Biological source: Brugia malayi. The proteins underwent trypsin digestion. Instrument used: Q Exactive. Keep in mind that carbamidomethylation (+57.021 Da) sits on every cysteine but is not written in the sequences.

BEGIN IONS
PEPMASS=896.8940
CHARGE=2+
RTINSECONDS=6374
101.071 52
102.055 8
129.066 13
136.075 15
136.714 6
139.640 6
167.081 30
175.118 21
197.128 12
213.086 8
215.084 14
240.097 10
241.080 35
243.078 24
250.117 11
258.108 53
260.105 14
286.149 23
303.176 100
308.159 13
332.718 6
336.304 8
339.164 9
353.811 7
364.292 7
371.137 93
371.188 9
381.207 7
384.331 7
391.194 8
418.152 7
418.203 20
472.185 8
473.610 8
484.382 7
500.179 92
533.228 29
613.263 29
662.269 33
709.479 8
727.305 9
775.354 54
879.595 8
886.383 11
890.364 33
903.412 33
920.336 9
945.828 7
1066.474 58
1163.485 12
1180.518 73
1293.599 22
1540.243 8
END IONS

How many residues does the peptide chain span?
The peptide has 14 residues.

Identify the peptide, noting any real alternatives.
[Gln->pyro-Glu]-QMQELNYQLEDDQR, high, 99%

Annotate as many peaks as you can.
immonium Q 101.071
immonium E 102.055
immonium Y 136.075
y1 175.118
a2 215.084
int QE-H2O 240.097
b2 243.078
int QE 258.108
int MQ 260.105
y2-NH3 286.149
y2 303.176
b3 371.137
int QEL 371.188
int LNY 391.194
y3 418.203
a4 472.185
b4 500.179
y4 533.228
b5 613.263
y5 662.269
b6 727.305
y6 775.354
y7-NH3 886.383
b7 890.364
y7 903.412
y8 1066.474
y9-NH3 1163.485
y9 1180.518
y10 1293.599

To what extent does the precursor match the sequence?
The m/z should be 896.8940 in theory, so the error is 0.0 ppm.

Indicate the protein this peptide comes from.
Uncharacterized protein (Bm12386, A0A4E9F1V6), residues 1078 to 1091 (shared; other genes: 1).

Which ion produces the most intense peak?
It is y2 at m/z 303.176: the last 2 residues (QR), charge 1+.